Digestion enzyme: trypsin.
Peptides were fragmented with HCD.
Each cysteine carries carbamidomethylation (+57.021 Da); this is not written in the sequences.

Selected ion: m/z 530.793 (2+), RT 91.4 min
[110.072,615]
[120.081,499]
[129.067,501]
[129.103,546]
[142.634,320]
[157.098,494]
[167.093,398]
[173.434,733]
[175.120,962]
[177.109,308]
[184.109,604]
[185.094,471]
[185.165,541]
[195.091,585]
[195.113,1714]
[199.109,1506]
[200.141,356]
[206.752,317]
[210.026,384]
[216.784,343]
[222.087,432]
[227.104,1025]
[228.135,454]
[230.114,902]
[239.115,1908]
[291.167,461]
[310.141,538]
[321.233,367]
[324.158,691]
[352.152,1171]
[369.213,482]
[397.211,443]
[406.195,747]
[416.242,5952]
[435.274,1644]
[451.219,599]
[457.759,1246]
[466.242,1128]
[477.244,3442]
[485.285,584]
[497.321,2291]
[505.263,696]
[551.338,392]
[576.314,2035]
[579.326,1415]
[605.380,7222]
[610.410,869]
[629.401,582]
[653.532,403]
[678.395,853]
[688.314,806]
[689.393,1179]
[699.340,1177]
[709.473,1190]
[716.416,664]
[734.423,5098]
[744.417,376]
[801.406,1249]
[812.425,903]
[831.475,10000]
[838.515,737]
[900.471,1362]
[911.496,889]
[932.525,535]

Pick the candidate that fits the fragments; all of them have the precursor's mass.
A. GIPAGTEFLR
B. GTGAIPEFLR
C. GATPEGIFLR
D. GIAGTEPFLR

It's C: GATPEGIFLR. In terms of matched b and y ions, the counts are 3 for A, 2 for B, 9 for C and 2 for D.

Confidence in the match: very high, 99%
Fragment ions: 120.081 (Imm-F); 129.067 (b2+); 175.120 (y1+); 199.109 (TP internal); 227.104 (PE internal); 230.114 (b3+); 397.211 (PEGI internal); 416.242 (y7++); 435.274 (y3+); 457.759 (y8-H2O++); 605.380 (y5+); 716.416 (y6-H2O+); 734.423 (y6+); 831.475 (y7+); 932.525 (y8+)